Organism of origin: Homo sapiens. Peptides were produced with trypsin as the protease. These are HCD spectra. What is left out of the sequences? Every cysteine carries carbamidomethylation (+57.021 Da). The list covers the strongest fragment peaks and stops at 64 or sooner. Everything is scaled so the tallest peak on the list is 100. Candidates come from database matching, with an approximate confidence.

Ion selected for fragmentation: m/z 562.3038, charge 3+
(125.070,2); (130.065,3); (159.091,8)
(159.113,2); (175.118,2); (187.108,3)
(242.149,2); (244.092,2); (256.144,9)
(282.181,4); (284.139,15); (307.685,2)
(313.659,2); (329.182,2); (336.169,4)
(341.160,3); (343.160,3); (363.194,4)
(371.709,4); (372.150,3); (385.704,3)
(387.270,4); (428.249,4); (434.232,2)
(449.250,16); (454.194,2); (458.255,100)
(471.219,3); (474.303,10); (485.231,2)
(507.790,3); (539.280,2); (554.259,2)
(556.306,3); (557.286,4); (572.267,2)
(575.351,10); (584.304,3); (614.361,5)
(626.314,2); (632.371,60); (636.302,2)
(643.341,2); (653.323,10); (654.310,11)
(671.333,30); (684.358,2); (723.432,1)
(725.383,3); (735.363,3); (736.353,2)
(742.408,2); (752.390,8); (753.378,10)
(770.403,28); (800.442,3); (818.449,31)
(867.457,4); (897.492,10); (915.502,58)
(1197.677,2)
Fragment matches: 175.118 y1, 387.270 y3, 474.303 y4, 575.351 y5, 632.371 y6, 818.449 y7, 915.502 y8, 458.255 y8^2, 507.790 y9^2, 187.108 b2, 428.249 b4, 557.286 b5, 671.333 b6, 770.403 b7, 867.457 b8, 614.361 y6-H2O, 307.685 y6-H2O^2, 800.442 y7-H2O, 897.492 y8-H2O, 449.250 y8-H2O^2, 684.358 y12-H2O^2, 282.181 b3-H2O, 539.280 b5-H2O, 653.323 b6-H2O, 654.310 b6-NH3, 752.390 b7-H2O, 753.378 b7-NH3, 159.113 a2, 643.341 a6, 742.408 a7, 556.306 prec-H2O^3, 242.149 internal LQ, 244.092 internal EN, 256.144 internal PW-CO, 284.139 internal PW, 329.182 internal SLQ, 341.160 internal PWG, 343.160 internal ENV, 372.150 internal QEN, 471.219 internal QENV, 485.231 internal LQEN, 159.091 immonium W
Top hit: VSLQENVPWGTSVLR
Estimated probability: 99%
Modifications: none
Elemental formula: C75H121N21O23
Calculated mass: 1683.8944 Da
Precursor mass error: -2.9 ppm
Explained intensity: 91%
Bond coverage: 11 of 14
Taxon: Homo sapiens
Precursor neutral mass: 1683.890 Da
Order not shown by the fragments: V1-S2, L3-Q4, V13-L14